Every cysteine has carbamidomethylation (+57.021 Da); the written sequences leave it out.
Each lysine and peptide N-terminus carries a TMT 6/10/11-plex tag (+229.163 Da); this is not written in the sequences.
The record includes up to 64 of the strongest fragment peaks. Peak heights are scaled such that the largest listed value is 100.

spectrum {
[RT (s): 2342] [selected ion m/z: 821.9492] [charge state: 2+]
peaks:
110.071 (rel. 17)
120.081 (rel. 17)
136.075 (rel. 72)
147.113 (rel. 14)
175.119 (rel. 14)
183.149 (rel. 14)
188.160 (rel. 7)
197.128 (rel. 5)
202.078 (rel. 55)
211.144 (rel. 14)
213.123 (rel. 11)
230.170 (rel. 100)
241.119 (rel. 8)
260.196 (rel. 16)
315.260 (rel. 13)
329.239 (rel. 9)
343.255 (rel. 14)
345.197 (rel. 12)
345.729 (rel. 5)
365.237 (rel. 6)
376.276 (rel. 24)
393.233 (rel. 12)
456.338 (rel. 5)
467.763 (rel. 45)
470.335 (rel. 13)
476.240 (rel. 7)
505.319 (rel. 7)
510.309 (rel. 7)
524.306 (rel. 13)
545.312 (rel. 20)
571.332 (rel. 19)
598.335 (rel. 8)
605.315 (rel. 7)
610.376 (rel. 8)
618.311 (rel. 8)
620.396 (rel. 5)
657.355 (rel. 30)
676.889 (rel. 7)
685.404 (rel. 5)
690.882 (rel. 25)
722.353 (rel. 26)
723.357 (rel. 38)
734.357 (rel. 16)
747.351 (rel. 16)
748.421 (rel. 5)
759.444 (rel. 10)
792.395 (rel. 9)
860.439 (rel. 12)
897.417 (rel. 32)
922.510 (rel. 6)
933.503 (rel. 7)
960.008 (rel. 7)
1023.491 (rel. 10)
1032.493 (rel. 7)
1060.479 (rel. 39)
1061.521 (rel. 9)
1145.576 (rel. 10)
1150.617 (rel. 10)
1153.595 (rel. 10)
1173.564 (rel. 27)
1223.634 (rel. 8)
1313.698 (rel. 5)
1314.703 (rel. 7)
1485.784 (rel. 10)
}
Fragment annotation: y3 (620.396); b1 (345.197); b2 (476.240); b4 (618.311); b5 (747.351); b6 (860.439); b7 (1023.491); b8(2+) (690.882); F immonium (120.081); Y immonium (136.075); intact tag (230.170)
Top hit: DMAAELYKPF
Estimated confidence: 80%

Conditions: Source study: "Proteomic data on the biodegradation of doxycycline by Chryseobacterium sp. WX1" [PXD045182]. Sample: Chryseobacterium sp. P567. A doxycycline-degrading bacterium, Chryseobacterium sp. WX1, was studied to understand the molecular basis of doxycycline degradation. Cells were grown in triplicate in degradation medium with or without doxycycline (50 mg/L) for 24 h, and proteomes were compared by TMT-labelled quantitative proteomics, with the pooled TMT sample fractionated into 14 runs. Sample details: strain: WX1; material: cells; time: 24 h; medium: doxycycline degradation medium. Digested with trypsin. The instrument in this experiment was Orbitrap Exploris 480; ions were fragmented by HCD.